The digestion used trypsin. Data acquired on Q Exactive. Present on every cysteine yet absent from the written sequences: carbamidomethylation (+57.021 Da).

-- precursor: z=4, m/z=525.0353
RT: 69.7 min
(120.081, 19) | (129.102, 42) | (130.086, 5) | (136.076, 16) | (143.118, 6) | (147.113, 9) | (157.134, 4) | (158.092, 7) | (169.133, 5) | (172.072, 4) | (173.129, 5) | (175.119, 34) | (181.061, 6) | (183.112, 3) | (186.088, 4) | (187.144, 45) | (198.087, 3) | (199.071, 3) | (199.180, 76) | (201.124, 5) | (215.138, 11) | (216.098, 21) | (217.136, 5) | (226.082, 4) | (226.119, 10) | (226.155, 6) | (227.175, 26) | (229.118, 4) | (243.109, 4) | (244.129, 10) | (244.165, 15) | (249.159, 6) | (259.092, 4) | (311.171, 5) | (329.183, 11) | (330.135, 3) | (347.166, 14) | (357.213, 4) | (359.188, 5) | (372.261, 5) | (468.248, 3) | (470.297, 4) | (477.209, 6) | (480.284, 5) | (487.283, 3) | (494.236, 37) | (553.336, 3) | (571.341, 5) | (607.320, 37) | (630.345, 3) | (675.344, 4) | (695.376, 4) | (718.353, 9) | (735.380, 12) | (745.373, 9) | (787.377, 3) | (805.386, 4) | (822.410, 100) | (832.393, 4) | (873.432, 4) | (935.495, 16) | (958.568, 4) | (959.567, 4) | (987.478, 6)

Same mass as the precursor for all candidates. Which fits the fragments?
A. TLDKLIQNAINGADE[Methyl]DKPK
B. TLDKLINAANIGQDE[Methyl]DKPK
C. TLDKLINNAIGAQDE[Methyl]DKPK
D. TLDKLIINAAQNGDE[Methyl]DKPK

Candidate A: TLDKLIQNAINGADE[Methyl]DKPK.

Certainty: highly likely, 85%
Fragment assignments: y1-H2O 129.10, y1-NH3 130.09, y1 147.11, a2 187.14, b2 215.14, y2-H2O 226.16, int(NGA) 243.11, y2 244.17, int(LDK) 357.21, y3 372.26, int(LDKL) 470.30, y4 487.28, y9++ 494.24, b5-H2O 553.34, b5 571.34, y5 630.35, y6 745.37, y8 873.43, y9 987.48